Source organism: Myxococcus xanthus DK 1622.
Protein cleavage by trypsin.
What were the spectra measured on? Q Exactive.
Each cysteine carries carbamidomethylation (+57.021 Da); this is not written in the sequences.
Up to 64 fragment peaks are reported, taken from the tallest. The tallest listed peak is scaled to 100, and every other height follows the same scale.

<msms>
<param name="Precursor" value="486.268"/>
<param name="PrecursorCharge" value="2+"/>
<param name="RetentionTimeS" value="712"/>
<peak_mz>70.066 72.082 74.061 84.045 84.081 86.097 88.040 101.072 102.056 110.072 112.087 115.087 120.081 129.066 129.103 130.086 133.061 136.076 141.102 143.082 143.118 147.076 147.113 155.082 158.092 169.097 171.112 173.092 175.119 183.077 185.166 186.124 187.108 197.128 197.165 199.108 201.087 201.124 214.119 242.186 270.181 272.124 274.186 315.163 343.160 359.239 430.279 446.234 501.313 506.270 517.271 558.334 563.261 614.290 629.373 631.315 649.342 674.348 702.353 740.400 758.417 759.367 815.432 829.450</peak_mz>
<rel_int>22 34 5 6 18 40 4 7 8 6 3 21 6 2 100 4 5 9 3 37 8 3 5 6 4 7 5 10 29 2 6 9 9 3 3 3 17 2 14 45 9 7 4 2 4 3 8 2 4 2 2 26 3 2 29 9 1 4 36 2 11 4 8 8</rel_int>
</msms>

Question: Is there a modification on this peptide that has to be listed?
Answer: No.

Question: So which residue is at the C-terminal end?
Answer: Arginine (R).

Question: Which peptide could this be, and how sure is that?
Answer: AAAEAGAAALR (very strong, 99%)

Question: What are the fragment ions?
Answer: 175.12 (y1 +R), 359.24 (y3 +AL), 430.28 (y4 +A), 501.31 (y5 +A), 558.33 (y6 +G), 629.37 (y7 +A), 758.42 (y8 +E), 829.45 (y9 +A), 143.08 (b2 +AA), 214.12 (b3 +A), 343.16 (b4 +E), 158.09 (y1-17), 740.40 (y8-18), 115.09 (a2), 186.12 (a3), 272.12 (internal AAE), 84.05 (immonium E-18), 86.10 (immonium L/I), 102.06 (immonium E), 112.09 (immonium R-17)

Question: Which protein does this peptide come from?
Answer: CapA family protein (MXAN_0010, Q1DGC9), residues 79 to 89.

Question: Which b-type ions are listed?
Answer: b2, b3 and b4.

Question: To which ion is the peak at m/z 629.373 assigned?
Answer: The signal at m/z 629.373 is annotated y7: the last 7 residues (AGAAALR), charge 1+.

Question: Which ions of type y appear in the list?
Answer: y1, y3, y4, y5, y6, y7, y8 and y9.